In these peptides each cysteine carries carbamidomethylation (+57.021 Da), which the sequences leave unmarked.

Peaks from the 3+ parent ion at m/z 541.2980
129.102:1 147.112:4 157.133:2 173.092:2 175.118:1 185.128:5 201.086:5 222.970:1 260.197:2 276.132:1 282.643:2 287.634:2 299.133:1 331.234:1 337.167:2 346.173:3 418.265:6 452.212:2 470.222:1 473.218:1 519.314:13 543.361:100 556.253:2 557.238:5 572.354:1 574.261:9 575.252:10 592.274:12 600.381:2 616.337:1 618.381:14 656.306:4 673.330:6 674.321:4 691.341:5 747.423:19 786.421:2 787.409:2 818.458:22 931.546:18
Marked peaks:
y1+ +K 147.112
y2+ +L 260.197
y3+ +A 331.234
y4+ +S 418.265
y5+ +T 519.314
y6+ +V 618.381
y7+ +E 747.423
y8+ +A 818.458
y9+ +L 931.546
b2+ +QF 276.132
b5+ +TNT 592.274
b6+ +V 691.341
y1-H2O+ 129.102
b4-H2O+ 473.218
b5-H2O+ 574.261
b5-NH3+ 575.252
b6-H2O+ 673.330
b6-NH3+ 674.321
b7-H2O+ 786.421
internal-LA-CO 157.133
internal-AE-CO 173.092
internal-LA 185.128
internal-AE 201.086
Proposed sequence: QFTNTVLAEVTSALK
Confidence: firm, 99%
Other candidates: none close
Modifications: none
Calculated mass: 1620.8723 Da
Error: -0.1 ppm
Intensity explained: 55%
Cleavages seen: 11 of 14
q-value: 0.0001
Protein match: ATP synthase subunit delta (atpH, P27180)
Residues: 107-121
Taxon: Synechocystis sp.
Stretches of unproven order: Q1-F2, T3-T5

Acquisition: Sampled organism(s): Synechocystis sp. PCC 6803 substr. GT-S. The study aims to model the structure of the cyanobacterial phycobilisome core and its coupling to the photosystems. Isolated phycobilisome core preparations were cross-linked with an isotope-coded cross-linker, and the cross-links were identified by mass spectrometry. The cross-link restraints were combined with homology modeling. Peptides were generated by digestion with trypsin. The spectra were recorded on Q Exactive HF.